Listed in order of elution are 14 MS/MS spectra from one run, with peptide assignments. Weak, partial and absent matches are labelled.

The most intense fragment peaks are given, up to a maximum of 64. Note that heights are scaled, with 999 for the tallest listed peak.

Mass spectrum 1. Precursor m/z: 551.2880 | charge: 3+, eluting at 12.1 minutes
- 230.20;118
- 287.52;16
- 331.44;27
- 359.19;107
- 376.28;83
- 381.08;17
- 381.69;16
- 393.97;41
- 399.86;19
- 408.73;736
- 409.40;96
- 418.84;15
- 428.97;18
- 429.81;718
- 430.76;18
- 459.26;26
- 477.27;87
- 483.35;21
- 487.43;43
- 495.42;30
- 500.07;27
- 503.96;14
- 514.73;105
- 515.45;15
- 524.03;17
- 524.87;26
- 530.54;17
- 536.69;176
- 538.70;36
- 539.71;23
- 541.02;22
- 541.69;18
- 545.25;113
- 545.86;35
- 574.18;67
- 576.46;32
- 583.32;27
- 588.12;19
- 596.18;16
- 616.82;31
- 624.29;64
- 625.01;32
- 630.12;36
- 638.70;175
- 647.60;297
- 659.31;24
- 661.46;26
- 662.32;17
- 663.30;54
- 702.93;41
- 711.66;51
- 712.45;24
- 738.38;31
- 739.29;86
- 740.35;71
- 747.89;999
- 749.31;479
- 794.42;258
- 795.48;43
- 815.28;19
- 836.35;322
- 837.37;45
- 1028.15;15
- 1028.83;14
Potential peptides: {"[+229.1629]-EQHPDMSVTK[+229.1629] with a sodium ion in place of a proton (+21.982 Da) (unlocalised)": 0.90}
Neutral mass: 1650.842 Da
Peak identities:
b5^2: 429.81
y9^2: 647.60
y5: 794.42
precursor-H2O^3: 545.25
b1: 359.19
y7^2: 514.73
y2: 477.27
y1: 376.28
b3: 624.29
y4: 663.30
y5 isotope: 795.48
b7^2: 538.70
y3: 576.46
b6^2: 495.42
y8^2: 583.32

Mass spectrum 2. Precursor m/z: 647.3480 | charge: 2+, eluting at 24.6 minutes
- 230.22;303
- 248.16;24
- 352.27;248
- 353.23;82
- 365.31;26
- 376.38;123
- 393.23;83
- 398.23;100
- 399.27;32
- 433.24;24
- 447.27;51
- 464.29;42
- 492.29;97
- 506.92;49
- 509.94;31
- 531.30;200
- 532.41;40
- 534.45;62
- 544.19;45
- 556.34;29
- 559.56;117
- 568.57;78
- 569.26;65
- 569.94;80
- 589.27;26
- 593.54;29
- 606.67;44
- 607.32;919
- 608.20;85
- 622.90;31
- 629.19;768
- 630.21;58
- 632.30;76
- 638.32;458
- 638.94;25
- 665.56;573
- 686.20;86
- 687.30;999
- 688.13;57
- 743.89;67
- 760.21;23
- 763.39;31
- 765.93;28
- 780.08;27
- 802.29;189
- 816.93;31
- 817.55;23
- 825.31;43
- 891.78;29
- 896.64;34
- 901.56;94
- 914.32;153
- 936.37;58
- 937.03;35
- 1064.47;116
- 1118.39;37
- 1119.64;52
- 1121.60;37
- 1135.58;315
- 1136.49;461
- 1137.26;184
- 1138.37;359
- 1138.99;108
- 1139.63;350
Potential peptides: {"[+229.1629]-YVDMSAK[+229.1629] with a sodium ion in place of a proton (+21.982 Da) (unlocalised)": 0.90}
Neutral mass: 1292.681 Da
Peak identities:
b3: 629.19
y4: 665.56
precursor-H2O^2: 638.32
y5: 802.29
y1: 376.38
b2: 492.29
y6: 901.56
b1: 393.23
y3: 534.45
b3 isotope: 630.21
y2: 447.27
a2: 464.29
a1: 365.31
b4: 760.21

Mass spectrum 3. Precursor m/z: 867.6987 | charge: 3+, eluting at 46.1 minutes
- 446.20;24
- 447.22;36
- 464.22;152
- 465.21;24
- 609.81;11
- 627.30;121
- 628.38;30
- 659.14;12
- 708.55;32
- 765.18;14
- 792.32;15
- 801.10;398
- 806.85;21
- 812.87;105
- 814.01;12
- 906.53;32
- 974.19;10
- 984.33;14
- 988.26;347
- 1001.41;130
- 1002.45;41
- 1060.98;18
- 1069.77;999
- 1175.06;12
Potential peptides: {"[+229.1629]-DGPMC[+57.0215]MHDNQGGAPNYYPNSF": 0.90}
Backbone bonds with an ion: 4 of 20
Neutral mass: 2600.074 Da
Termini: one end was not made by the enzyme
Peak identities:
b17^2: 1069.77
b13^2: 801.10
b16^2: 988.26
y4: 464.22
y8: 1001.41
y5: 627.30
y8 isotope: 1002.45
y4-NH3: 447.22
b10^2: 708.55
y5 isotope: 628.38
y4-H2O: 446.20
y4 isotope: 465.21

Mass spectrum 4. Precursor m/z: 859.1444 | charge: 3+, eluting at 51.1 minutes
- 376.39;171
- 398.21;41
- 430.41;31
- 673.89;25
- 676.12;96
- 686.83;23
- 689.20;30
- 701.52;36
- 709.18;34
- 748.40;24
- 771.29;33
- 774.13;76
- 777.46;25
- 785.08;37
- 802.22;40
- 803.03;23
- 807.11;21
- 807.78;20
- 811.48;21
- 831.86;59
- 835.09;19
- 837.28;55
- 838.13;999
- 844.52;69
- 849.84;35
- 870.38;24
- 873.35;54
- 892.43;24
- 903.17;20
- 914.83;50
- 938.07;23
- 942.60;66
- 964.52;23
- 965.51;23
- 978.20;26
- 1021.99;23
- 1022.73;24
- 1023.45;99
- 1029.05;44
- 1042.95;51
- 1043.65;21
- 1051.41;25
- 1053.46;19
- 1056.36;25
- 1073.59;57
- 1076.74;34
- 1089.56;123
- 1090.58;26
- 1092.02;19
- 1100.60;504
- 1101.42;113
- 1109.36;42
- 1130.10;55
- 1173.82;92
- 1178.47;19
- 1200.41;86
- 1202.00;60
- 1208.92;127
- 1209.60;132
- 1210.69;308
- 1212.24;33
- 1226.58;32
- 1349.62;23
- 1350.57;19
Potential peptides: no peptide assigned
Neutral mass: 2574.411 Da

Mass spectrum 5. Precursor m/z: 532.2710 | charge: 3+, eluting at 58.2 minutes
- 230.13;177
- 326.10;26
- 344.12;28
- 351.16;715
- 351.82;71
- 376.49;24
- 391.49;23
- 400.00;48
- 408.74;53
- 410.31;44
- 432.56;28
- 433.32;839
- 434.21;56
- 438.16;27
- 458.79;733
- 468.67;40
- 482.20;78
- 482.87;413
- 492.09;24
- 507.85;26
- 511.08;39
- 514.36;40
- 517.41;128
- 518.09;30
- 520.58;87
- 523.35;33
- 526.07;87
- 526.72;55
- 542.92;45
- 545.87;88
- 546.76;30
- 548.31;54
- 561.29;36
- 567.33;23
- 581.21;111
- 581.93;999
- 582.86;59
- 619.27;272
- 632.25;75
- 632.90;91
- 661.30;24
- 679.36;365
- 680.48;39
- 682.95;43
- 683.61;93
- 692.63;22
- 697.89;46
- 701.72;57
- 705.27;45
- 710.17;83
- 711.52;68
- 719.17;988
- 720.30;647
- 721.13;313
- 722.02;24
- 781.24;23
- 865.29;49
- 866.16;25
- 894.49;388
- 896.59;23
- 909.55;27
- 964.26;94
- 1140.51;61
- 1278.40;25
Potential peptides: unidentified
Neutral mass: 1593.791 Da

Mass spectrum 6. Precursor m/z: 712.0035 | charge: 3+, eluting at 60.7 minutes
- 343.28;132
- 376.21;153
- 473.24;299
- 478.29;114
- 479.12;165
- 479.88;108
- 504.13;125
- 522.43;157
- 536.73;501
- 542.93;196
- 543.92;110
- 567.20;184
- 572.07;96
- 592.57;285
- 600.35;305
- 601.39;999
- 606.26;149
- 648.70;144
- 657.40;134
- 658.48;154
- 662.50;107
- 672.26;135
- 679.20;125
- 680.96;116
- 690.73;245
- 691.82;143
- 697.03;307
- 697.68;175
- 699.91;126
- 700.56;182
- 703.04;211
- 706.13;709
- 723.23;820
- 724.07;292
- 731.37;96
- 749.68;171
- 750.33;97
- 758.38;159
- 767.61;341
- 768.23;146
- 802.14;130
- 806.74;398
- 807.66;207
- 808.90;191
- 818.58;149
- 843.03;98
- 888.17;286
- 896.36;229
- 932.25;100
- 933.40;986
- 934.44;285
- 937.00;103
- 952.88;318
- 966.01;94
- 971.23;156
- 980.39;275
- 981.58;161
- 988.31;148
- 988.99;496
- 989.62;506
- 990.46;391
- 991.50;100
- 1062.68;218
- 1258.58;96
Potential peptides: none found
Neutral mass: 2132.989 Da

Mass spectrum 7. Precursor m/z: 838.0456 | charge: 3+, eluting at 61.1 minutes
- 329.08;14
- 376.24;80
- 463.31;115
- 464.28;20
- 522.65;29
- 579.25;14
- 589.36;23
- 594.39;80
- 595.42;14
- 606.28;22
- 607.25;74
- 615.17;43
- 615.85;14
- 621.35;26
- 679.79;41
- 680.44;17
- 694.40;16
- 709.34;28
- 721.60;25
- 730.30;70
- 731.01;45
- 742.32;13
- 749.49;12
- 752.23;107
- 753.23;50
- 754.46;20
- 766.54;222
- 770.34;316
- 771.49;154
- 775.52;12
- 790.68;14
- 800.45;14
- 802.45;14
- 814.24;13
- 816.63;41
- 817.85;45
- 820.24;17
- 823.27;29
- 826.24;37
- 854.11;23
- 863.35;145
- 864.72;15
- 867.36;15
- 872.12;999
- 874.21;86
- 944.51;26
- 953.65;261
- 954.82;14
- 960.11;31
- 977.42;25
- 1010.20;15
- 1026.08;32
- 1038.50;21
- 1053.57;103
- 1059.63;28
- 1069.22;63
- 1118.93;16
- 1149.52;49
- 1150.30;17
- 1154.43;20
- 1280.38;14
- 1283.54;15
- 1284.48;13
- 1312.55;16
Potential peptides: {"FQMSLYPDATEGENYGDMSK[+229.1629]": 0.99}
Backbone bonds with an ion: 11 of 19
Neutral mass: 2511.115 Da
Peak identities:
y14^2: 872.12
b6: 770.34
y15^2: 953.65
y5: 766.54
b6 isotope: 771.49
y14-NH3^2 or y14-H2O^2: 863.35
y2: 463.31
b6-H2O: 752.23
b9 or y17^2: 1053.57
b15^2: 874.21
y1: 376.24
y3: 594.39
b5: 607.25
y11^2: 730.30
y10^2: 679.79
b17^2: 960.11
y13^2: 823.27
y4: 709.34
y15-H2O^2: 944.51
b5-H2O: 589.36
y2 isotope: 464.28
b10: 1154.43
b11: 1283.54
y3 isotope: 595.42
b11 isotope: 1284.48

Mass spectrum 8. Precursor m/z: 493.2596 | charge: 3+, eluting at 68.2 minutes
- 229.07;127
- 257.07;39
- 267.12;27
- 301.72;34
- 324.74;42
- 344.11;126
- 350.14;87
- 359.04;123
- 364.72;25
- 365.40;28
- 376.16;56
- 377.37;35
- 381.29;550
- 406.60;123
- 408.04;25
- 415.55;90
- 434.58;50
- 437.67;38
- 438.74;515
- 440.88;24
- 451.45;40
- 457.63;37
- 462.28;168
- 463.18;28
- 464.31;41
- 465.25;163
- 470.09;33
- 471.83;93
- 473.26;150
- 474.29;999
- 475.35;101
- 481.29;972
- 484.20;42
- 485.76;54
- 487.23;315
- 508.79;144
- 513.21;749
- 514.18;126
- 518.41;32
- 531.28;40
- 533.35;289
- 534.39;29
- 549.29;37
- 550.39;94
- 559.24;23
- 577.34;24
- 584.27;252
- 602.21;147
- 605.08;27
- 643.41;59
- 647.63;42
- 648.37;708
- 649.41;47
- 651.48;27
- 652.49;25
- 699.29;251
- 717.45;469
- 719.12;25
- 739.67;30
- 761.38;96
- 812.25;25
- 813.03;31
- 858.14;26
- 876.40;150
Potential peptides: {"[+229.1629]-FGVDLDAS[-18.0106]TWR": 0.85}
Backbone bonds with an ion: 6 of 10
Neutral mass: 1476.757 Da
Peak identities:
b7^2: 474.29
b4: 648.37
b5^2: 381.29
b6^2: 438.74
y6: 717.45
precursor-H2O^3: 487.23
b3: 533.35
y5-H2O: 584.27
y6-H2O: 699.29
y3: 462.28
b6: 876.40
y8^2: 473.26
y5: 602.21
b8^2: 508.79
y2-NH3: 344.11
y6^2: 359.04
b5: 761.38
b9-H2O^2: 550.39
y7^2: 415.55
y6-H2O^2: 350.14
b4 isotope: 649.41
y4: 531.28
y5^2: 301.72
b3 isotope: 534.39
y3 isotope: 463.18

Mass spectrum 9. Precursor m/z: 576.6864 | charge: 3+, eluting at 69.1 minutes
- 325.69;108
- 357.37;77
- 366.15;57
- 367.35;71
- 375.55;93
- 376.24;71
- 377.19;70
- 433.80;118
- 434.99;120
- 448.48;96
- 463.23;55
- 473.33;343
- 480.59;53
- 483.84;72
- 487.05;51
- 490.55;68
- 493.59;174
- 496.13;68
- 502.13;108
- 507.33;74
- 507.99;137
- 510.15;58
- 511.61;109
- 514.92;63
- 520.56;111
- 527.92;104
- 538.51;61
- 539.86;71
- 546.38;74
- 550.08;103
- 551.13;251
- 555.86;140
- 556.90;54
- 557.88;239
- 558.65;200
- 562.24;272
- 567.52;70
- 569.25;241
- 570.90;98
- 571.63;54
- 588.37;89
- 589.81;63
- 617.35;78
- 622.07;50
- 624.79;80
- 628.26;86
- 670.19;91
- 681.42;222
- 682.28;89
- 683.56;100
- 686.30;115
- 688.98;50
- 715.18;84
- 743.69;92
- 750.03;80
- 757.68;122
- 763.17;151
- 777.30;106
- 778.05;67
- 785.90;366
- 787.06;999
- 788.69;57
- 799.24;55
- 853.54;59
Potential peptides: {"[+229.1629]-HIAVVLEEIPK[+229.1629] + a sodium ion in place of a proton (+21.982 Da) (site open)": 0.90}
Neutral mass: 1727.037 Da
Peak identities:
y2: 473.33
y10^2: 681.42
y5^2: 433.80
b4^2: 325.69
precursor-H2O^3: 570.90
b5^2: 375.55
b9^2: 628.26
y9^2: 624.79
y7^2: 539.86
b1: 367.35
y1: 376.24

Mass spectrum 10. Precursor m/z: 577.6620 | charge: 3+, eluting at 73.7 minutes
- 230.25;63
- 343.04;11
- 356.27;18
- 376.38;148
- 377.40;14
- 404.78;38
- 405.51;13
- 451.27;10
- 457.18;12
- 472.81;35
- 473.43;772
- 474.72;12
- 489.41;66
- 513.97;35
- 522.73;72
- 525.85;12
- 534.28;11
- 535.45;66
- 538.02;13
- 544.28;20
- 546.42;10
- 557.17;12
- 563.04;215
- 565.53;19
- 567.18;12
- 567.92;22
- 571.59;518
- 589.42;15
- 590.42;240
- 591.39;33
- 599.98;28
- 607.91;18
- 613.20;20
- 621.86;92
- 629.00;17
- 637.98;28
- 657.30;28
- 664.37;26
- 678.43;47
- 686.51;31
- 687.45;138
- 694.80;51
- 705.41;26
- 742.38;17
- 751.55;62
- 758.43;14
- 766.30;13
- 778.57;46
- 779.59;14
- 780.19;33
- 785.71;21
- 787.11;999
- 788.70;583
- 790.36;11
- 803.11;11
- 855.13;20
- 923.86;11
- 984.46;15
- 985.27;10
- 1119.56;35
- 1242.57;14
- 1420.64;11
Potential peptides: {"[+229.1629]-LNSIEFADTIK[+229.1629] + a sodium ion in place of a proton (+21.982 Da) (site open)": 0.90}
Neutral mass: 1729.964 Da
Peak identities:
b8^2: 571.59
y3: 590.42
y1: 376.38
y4-H2O: 687.45
b9^2: 621.86
y2: 489.41
y10^2: 694.80
b10^2: 678.43
b5^2: 404.78
b7^2: 513.97
y3 isotope: 591.39
y9^2: 637.98
b4: 657.30
y4: 705.41
y1 isotope: 377.40

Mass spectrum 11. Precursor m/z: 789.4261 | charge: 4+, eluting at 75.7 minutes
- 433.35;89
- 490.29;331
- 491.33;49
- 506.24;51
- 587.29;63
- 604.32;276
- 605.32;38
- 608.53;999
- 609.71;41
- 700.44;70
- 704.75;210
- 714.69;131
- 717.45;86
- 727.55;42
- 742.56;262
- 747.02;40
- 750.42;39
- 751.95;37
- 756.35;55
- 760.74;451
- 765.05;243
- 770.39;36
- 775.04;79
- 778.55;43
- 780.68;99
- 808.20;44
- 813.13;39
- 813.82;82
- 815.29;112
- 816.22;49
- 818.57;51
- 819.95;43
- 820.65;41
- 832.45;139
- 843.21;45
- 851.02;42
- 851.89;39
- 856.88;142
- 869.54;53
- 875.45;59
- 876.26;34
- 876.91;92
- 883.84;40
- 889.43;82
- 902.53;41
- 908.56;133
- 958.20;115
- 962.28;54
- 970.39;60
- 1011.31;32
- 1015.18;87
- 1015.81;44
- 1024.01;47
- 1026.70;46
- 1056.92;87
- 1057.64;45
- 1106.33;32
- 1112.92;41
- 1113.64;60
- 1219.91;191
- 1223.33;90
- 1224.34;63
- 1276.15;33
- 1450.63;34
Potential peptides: {"[+229.1629]-YLPSPAK[+229.1629]PDPNLYNT[+79.9663]LDLNGGK[+229.1629]": 0.65, "[+229.1629]-YLPSPAK[+229.1629]PDPNLY[+79.9663]NTLDLNGGK[+229.1629]": 0.30}
The site of the modification is ambiguous.
Neutral mass: 3153.675 Da
Peak identities for the leading candidate:
b7^2: 608.53
y16-H2O^3 or y16-NH3^3: 760.74
y3: 490.29
y4: 604.32
precursor-H3PO4^4: 765.05
b17^2: 1219.91
y6: 832.45
b9^2: 714.69
b13^2: 958.20
b12^2: 876.91
y2: 433.35
b14^2: 1015.18
b15-H3PO4^2: 1056.92
y5: 717.45
y5-NH3: 700.44
y4-NH3: 587.29
y15^2: 970.39
b2: 506.24
y3 isotope: 491.33
b11^2: 819.95
y4 isotope: 605.32

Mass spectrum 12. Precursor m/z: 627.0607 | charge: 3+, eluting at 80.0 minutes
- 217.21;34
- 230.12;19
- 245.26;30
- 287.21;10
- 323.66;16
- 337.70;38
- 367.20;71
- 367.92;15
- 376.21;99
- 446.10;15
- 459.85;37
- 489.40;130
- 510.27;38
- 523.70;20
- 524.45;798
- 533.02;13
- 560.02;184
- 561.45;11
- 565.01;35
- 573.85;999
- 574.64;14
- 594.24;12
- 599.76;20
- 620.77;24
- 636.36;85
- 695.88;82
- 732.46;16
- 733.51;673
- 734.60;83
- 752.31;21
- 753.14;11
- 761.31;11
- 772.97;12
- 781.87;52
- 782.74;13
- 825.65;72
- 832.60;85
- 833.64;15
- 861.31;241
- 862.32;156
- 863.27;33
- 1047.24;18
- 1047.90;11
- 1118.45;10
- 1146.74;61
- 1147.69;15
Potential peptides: {"[+229.1629]-SK[+229.1629]PFEVPFLK[+229.1629]": 0.99}
Backbone bonds with an ion: 8 of 9
Neutral mass: 1878.160 Da
Termini: one end was not made by the enzyme
Peak identities:
b6^2: 573.85
b5^2: 524.45
y4: 733.51
y2: 489.40
y1: 376.21
y3: 636.36
y5: 832.60
y4 isotope: 734.60
b8^2: 695.88
y4^2: 367.20
b6: 1146.74
y9^2: 781.87
b2^2: 337.70
b4^2: 459.85
b6-H2O^2: 565.01
y2^2: 245.26
b9^2: 752.31
b6 isotope: 1147.69
y5 isotope: 833.64

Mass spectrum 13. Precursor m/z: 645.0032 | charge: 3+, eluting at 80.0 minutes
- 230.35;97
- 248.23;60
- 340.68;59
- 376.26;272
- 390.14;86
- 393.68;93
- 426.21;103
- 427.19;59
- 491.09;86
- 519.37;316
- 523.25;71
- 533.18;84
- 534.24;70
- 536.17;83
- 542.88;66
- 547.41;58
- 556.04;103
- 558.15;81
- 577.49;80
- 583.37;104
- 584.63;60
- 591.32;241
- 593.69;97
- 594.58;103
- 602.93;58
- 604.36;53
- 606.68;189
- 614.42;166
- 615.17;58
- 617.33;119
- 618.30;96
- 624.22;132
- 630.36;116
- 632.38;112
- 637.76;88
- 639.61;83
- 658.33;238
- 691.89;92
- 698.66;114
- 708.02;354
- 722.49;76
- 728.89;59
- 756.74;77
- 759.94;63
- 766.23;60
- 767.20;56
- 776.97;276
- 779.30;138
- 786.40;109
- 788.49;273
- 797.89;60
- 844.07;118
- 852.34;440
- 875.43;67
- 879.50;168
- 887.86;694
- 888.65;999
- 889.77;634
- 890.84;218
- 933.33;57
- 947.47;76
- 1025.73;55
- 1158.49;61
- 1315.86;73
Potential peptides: {"[+229.1629]-C[+57.0215]EVPATLFDIC[+57.0215]K[+229.1629] + a sodium ion in place of a proton (+21.982 Da) (site open)": 0.90}
Neutral mass: 1931.988 Da
Peak identities:
y10^2: 708.02
b2: 519.37
y1: 376.26
y9^2: 658.33
b11^2: 779.30
y3-NH3: 632.38
y4 or b5: 786.40
y4^2 or b5^2: 393.68
b1: 390.14
y2: 536.17
y5: 933.33

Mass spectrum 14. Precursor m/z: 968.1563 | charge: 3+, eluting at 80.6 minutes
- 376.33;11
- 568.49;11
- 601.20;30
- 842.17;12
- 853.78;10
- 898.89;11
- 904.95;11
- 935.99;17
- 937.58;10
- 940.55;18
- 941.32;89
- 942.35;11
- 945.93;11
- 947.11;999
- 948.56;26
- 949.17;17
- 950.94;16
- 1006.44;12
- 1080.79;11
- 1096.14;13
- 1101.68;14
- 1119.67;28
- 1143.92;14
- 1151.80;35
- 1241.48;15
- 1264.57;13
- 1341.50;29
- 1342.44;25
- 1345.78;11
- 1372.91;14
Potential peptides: {"[+229.1629]-QQDFEEELAVNEIM[+15.9949]LNNLEK[+229.1629] + a sodium ion in place of a proton (+21.982 Da) (site open)": 0.40}
Neutral mass: 2901.447 Da
Peak identities:
y6-H2O: 941.32
y17^2: 1151.80
b3: 601.20
y6-H2O isotope: 942.35

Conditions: The study covers Homo sapiens and Mus musculus. Experimental condition: material: sorted blood reticulocytes; method: TMT multiplexed, SPS-MS3 with FAIMS; fraction: BPRP fraction 09. Proteins were subjected to digestion with trypsin. The technique used to fragment the peptides was CID. Fragment tolerance: 0.5 m/z.